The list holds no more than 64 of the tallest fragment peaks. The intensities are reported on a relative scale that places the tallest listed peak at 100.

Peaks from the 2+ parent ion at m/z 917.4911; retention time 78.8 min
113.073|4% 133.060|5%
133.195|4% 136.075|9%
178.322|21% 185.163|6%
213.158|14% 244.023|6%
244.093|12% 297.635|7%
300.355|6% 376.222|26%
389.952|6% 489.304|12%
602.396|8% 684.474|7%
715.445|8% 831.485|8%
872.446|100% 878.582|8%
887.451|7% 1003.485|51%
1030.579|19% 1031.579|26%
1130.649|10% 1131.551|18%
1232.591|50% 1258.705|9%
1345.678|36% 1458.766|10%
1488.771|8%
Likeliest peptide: LVYILTQMPGEDVTVR (0.90)
Formula: C82H136N20O25S
Theoretical neutral mass: 1832.9706 Da
Precursor error: -1.6 ppm
Share of listed intensity explained: 67%
Bond coverage: 7 of 15
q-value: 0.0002
Measured neutral mass: 1832.968 Da
Specificity: one end was not made by the enzyme
Order taken from the database: L1-V2, P9-R16
What each peak is: [(136.075, "imm Y"), (185.163, "a2"), (213.158, "b2"), (376.222, "b3"), (489.304, "b4"), (602.396, "b5"), (831.485, "b7"), (872.446, "y8"), (1003.485, "y9"), (1131.551, "y10"), (1232.591, "y11"), (1345.678, "y12"), (1458.766, "y13")]

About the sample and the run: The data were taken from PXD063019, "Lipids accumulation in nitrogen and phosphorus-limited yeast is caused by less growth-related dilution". Species in the dataset: Yarrowia lipolytica and Rhodotorula toruloides. Conditions of this sample: strain: IFO0880; material: cells; method: label-free data-dependent acquisition, Orbitrap Fusion Lumos. Proteolysis was carried out with trypsin. Fragmentation = HCD.